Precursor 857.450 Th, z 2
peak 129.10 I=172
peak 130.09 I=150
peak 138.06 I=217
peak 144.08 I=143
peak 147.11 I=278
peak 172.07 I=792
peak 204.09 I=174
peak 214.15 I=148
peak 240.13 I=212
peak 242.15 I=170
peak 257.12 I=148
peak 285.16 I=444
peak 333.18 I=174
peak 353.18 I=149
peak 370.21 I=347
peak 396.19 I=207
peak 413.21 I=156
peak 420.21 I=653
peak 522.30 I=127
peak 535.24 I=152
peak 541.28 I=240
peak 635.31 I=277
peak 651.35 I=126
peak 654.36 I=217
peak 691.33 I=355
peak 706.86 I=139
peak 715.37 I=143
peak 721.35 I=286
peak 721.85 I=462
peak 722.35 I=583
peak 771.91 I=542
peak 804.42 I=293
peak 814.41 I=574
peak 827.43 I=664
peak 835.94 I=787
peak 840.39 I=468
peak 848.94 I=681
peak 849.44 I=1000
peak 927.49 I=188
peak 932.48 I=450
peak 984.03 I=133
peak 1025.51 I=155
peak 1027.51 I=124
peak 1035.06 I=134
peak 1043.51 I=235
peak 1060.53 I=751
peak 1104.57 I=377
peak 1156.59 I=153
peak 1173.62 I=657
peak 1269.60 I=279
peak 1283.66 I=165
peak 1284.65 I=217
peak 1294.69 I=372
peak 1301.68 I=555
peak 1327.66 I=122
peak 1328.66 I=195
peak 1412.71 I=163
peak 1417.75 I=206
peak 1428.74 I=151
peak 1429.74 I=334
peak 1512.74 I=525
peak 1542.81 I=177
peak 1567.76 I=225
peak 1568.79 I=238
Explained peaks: 147.11 is y(1) +K; 333.18 is y(3) +GE; 420.21 is y(4) +S; 535.24 is y(5) +D; 691.33 is y(6) +R; 804.42 is y(7) +L; 932.48 is y(8) +Q; 1060.53 is y(9) +Q; 1173.62 is y(10) +L; 1301.68 is y(11) +Q; 651.35 is y(11)++; 1429.74 is y(12) +Q; 715.37 is y(12)++; 1542.81 is y(13) +L; 771.91 is y(13)++; 172.07 is b(1) +(carb)-Q; 285.16 is b(2) +L; 413.21 is b(3) +Q; 541.28 is b(4) +Q; 654.36 is b(5) +L; 1294.69 is b(10); 1567.76 is b(13) +SGE; 129.10 is y(1)-H2O; 130.09 is y(1)-NH3; 1043.51 is y(9)-NH3; 1156.59 is y(10)-NH3; 1283.66 is y(11)-H2O; 1284.65 is y(11)-NH3; 1412.71 is y(12)-NH3; 706.86 is y(12)-NH3++; 396.19 is b(3)-NH3; 144.08 is a(1); 848.94 is parent-NH3++; 214.15 is internal LQ-CO; 242.15 is internal LQ; 257.12 is internal QQ; 370.21 is internal LQQ; 849.44 is parent-NH3++ M+1
Proposed peptide: (carb)-QLQQLQQLRDSGEK - near certain
Mods: carbamylation on the N-terminus
Explained intensity: 61%
Bonds covered: 12 of 13
From protein: U4/U6.U5 tri-snRNP-associated protein 1 (SART1, O43290)
Protein positions: 511-524
Organism: Homo sapiens
Observed mass: 1712.885 Da
Stretches of unproven order: G12-E13

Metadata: The sample is from Homo sapiens. The sample: strain: U2OS; treatment: hydroxyurea; time: 2 h; extract: His10-SUMO-2 conjugate purification (denaturing). Proteolysis was carried out with trypsin. MS2 fragmentation method: HCD.